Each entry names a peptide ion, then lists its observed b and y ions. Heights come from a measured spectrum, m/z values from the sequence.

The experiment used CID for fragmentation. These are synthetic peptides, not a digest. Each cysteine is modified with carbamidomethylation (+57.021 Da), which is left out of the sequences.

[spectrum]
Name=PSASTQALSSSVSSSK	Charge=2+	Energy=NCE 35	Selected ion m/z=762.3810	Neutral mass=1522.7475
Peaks
picco 234.1448 int. 3 y2
picco 256.1292 int. 4 b3
picco 321.1768 int. 12 y3
picco 343.1612 int. 11 b4
picco 408.2089 int. 44 y4
picco 441.2324 int. 2 y9^2+
picco 444.2089 int. 4 b5
picco 476.7509 int. 1 y10^2+
picco 507.2773 int. 18 y5
picco 572.2675 int. 26 b6
picco 591.3041 int. 7 y12^2+
picco 594.3093 int. 37 y6
picco 643.3046 int. 26 b7
picco 670.3386 int. 10 y14^2+
picco 681.3414 int. 60 y7
picco 713.8546 int. 7 y15^2+
picco 756.3887 int. 3 b8
picco 768.3734 int. 75 y8
picco 843.4207 int. 15 b9
picco 881.4575 int. 97 y9
picco 930.4527 int. 11 b10
picco 952.4946 int. 100 y10
picco 1017.4847 int. 5 b11
picco 1080.5531 int. 50 y11
picco 1116.5531 int. 15 b12
picco 1181.6008 int. 36 y12
picco 1203.5852 int. 6 b13
picco 1268.6328 int. 27 y13
picco 1290.6172 int. 5 b14
picco 1339.6699 int. 21 y14
picco 1377.6492 int. 6 b15
picco 1426.7020 int. 12 y15

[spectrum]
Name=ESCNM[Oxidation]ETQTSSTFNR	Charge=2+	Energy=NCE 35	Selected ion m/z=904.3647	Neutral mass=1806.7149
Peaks
picco 289.1619 int. 9 y2
picco 377.1125 int. 1 b3
picco 436.2303 int. 27 y3
picco 491.1555 int. 1 b4
picco 521.2516 int. 1 y9^2+
picco 537.2780 int. 42 y4
picco 624.3100 int. 66 y5
picco 638.1909 int. 5 b5
picco 659.2906 int. 2 y11^2+
picco 711.3420 int. 80 y6
picco 716.3121 int. 7 y12^2+
picco 767.2335 int. 6 b6
picco 796.3274 int. 32 y13^2+
picco 812.3897 int. 100 y7
picco 839.8434 int. 6 y14^2+
picco 868.2811 int. 22 b7
picco 940.4483 int. 50 y8
picco 996.3397 int. 12 b8
picco 1041.4960 int. 59 y9
picco 1097.3875 int. 10 b9
picco 1170.5386 int. 33 y10
picco 1184.4194 int. 8 b10
picco 1271.4514 int. 5 b11
picco 1317.5740 int. 8 y11
picco 1372.4991 int. 3 b12
picco 1431.6169 int. 9 y12
picco 1519.5675 int. 4 b13
picco 1591.6476 int. 1 y13
picco 1633.6105 int. 4 b14

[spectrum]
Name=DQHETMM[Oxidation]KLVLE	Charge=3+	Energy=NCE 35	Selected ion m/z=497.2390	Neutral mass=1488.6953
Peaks
picco 148.0604 int. 12 y1
picco 191.0795 int. 1 b3^2+
picco 244.0928 int. 1 b2
picco 261.1445 int. 10 y2
picco 301.1996 int. 1 y5^2+
picco 306.1246 int. 1 b5^2+
picco 360.2129 int. 1 y3
picco 371.6449 int. 1 b6^2+
picco 381.1517 int. 2 b3
picco 440.2375 int. 8 y7^2+
picco 445.1626 int. 2 b7^2+
picco 473.2970 int. 2 y4
picco 490.7614 int. 12 y8^2+
picco 509.2101 int. 1 b8^2+
picco 510.1943 int. 1 b4
picco 555.2827 int. 1 y9^2+
picco 565.7521 int. 4 b9^2+
picco 601.3920 int. 3 y5
picco 611.2420 int. 2 b5
picco 615.2863 int. 34 b10^2+
picco 623.8121 int. 2 y10^2+
picco 671.8283 int. 100 b11^2+
picco 742.2825 int. 1 b6
picco 748.4274 int. 3 y6
picco 879.4678 int. 2 y7
picco 889.3179 int. 3 b7
picco 1017.4128 int. 1 b8
picco 1130.4969 int. 1 b9
picco 1229.5653 int. 1 b10

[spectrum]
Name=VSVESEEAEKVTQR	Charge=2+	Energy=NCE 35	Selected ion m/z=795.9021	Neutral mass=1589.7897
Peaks
picco 286.1761 int. 4 b3
picco 303.1775 int. 7 y2
picco 404.2252 int. 66 y3
picco 415.2187 int. 8 b4
picco 416.2378 int. 2 y7^2+
picco 480.7591 int. 7 y8^2+
picco 502.2508 int. 2 b5
picco 503.2936 int. 64 y4
picco 545.2804 int. 4 y9^2+
picco 588.7964 int. 65 y10^2+
picco 594.2932 int. 1 b11^2+
picco 631.2933 int. 99 b6
picco 631.3886 int. 99 y5
picco 644.8170 int. 32 b12^2+
picco 653.3177 int. 50 y11^2+
picco 702.8519 int. 87 y12^2+
picco 746.3679 int. 71 y13^2+
picco 760.3359 int. 74 b7
picco 760.4312 int. 74 y6
picco 831.3730 int. 93 b8
picco 831.4683 int. 93 y7
picco 960.4156 int. 100 b9
picco 960.5109 int. 100 y8
picco 1088.5106 int. 12 b10
picco 1089.5535 int. 47 y9
picco 1176.5854 int. 84 y10
picco 1187.5790 int. 45 b11
picco 1288.6267 int. 12 b12
picco 1305.6281 int. 28 y11
picco 1404.6965 int. 4 y12
picco 1416.6853 int. 9 b13
picco 1491.7285 int. 1 y13